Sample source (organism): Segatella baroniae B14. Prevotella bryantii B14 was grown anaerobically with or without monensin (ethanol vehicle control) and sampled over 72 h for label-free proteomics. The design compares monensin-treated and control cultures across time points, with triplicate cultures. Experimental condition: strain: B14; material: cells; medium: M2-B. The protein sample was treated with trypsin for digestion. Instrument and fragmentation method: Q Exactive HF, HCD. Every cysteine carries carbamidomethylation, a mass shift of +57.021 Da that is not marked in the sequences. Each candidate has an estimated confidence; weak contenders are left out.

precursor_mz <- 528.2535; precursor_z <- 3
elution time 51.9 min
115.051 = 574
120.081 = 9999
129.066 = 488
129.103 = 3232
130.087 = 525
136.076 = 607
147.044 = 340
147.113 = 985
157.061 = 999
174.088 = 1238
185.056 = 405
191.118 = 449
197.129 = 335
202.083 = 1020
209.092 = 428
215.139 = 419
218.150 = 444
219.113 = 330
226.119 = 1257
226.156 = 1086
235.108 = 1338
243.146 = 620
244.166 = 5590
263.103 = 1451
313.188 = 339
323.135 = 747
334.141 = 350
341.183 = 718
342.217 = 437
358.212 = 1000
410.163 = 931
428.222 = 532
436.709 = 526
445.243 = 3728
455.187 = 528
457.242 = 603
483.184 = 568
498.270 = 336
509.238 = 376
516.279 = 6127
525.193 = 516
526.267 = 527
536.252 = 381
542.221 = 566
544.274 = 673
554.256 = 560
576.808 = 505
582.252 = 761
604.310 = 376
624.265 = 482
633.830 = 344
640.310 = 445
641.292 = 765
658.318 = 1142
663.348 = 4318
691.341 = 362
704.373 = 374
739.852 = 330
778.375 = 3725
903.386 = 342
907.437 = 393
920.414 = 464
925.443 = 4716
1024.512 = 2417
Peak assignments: 147.113 [y1] | 244.166 [y2] | 358.212 [y3] | 445.243 [y4] | 516.279 [y5] | 663.348 [y6] | 778.375 [y7] | 925.443 [y8] | 1024.512 [y9] | 576.808 [y10++] | 633.830 [y11++] | 691.341 [y12++] | 202.083 [b2] | 658.318 [b6] | 920.414 [b8] | 129.103 [y1-H2O] | 130.087 [y1-NH3] | 226.156 [y2-H2O] | 341.183 [y3-NH3] | 498.270 [y5-H2O] | 907.437 [y8-H2O] | 185.056 [b2-NH3] | 542.221 [b5-NH3] | 640.310 [b6-H2O] | 641.292 [b6-NH3] | 903.386 [b8-NH3] | 174.088 [a2] | 191.118 [int FA-CO] | 219.113 [int FA] | 235.108 [int FD-CO] | 243.146 [int NK] | 263.103 [int FD] | 334.141 [int DFA] | 342.217 [int NKV] | 457.242 [int DNKV] | 509.238 [int VFDF] | 120.081 [Imm-F]
Peptide candidates:
1) NSDNKVFDFASNPK | 99%
Mods: none; Elemental formula: C69H103N19O24; Error: -2.3 ppm; From protein: Putative lipoprotein (PBR_1095, D8E006); Organism: Segatella baroniae; Observed mass: 1581.739 Da